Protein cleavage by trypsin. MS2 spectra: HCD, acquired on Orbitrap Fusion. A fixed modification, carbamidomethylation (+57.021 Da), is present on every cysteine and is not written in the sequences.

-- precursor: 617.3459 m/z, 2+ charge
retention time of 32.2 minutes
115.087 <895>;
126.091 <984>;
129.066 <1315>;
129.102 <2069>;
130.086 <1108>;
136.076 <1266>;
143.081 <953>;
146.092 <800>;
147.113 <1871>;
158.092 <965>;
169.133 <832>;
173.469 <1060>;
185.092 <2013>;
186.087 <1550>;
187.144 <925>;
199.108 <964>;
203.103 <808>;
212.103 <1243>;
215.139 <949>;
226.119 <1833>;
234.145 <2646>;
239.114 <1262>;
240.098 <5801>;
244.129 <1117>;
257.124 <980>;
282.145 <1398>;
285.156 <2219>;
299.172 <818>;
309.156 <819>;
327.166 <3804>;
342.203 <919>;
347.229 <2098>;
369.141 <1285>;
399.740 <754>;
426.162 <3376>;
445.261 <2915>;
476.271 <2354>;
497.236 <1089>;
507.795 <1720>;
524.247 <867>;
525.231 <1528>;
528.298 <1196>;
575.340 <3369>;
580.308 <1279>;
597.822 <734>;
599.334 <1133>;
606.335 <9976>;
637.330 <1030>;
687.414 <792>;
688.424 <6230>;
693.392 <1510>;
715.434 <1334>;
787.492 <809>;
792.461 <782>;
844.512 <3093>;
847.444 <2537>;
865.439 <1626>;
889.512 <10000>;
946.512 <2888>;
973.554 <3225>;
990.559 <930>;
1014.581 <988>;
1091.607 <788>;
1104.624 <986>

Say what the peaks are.
115.087 is a2; 129.102 is y1-H2O; 130.086 is y1-NH3; 143.081 is b2; 147.113 is y1; 226.119 is b3-H2O; 244.129 is b3; 327.166 is b4-H2O; 445.261 is y8²⁺; 580.308 is y5; 693.392 is y6; 792.461 is y7; 889.512 is y8; 990.559 is y9; 1091.607 is y10

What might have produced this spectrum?
  AATTPVLAQSFK | 99%
Looks chimeric with: NAVVCAVQLTR, 2+, precursor 615.84. Ions: 186.087 is b2; 285.156 is b3; 687.414 is y6; 847.444 is y7; 946.512 is y8